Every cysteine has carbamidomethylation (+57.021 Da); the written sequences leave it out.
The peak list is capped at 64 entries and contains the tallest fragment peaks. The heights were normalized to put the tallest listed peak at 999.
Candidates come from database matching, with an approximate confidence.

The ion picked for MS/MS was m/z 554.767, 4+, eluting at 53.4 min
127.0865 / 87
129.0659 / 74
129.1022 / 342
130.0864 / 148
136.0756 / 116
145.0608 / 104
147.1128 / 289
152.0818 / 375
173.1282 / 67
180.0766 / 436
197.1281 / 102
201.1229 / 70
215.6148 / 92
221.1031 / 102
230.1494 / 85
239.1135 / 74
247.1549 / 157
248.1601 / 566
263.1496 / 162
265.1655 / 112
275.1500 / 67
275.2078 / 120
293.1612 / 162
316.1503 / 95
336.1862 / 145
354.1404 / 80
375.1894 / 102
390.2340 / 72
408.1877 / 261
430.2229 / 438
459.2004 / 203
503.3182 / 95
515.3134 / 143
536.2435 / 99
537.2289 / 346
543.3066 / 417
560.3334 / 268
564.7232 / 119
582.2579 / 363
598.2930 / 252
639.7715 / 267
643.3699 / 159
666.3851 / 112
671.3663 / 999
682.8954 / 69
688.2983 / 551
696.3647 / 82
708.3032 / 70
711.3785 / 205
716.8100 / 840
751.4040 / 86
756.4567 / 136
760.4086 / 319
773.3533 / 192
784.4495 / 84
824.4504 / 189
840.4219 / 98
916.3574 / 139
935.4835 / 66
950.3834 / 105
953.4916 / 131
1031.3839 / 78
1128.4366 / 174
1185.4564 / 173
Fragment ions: {"y1 +K": 147.1128, "y2 +T": 248.1601, "y9": 950.3834, "y11^2 +GR": 582.2579, "y12^2 +D": 639.7715, "y13^2 +P": 688.2983, "y13^3": 459.2004, "y14^2 +G": 716.8100, "y15^2 +I": 773.3533, "b3 +RIC": 430.2229, "b3^2": 215.6148, "b4 +L": 543.3066, "b5 +Q": 671.3663, "b5^2": 336.1862, "b6 +I": 784.4495, "y1-18": 129.1022, "y1-17": 130.0864, "y2-18": 230.1494, "y7-17^2": 354.1404, "b2-17^2": 127.0865, "b4-18^2": 263.1496, "b7-17": 824.4504, "a4": 515.3134, "a5": 643.3699, "a6": 756.4567, "internal SG": 145.0608}
Sequence: RICLQIGPDGRPECSGGDTK [secure, 99%]
Modified residues: only the fixed ones; Chemical formula: C89H150N30O32S2; Calculated monoisotopic mass: 2215.0474 Da; Explained intensity: 56%; Cleavages seen: 10 of 19; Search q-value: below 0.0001; Protein match: Hemolin (LOC113507179, A0A7E5WY89); Species: Trichoplusia ni

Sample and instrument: Derived from Trichoplusia ni. Experimental condition: strain: High Five cells; material: purified recombinant human UBR4/KCMF1/CALM1 complex with copurified insect proteins; extract: HisTrap affinity and size-exclusion purification. Proteolytic enzyme: trypsin. MS2 spectra: HCD, acquired on Orbitrap Exploris 480.